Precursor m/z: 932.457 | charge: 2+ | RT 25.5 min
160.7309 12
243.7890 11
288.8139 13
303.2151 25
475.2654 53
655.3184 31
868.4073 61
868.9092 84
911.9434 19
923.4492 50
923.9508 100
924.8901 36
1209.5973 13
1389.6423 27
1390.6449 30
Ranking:
#1 GTPARGDQHPGSIDGDRK (prob. 0.60)
Identified fragments:
303.2151 y2
475.2654 y4
655.3184 b7
923.4492 p-H2O²⁺
923.9508 p-NH3²⁺
1209.5973 y11
1389.6423 b14
1390.6449 b14 isotope

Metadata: Species in the dataset: Homo sapiens and Mus musculus. Digestion was done with trypsin. Spectra from Q Exactive.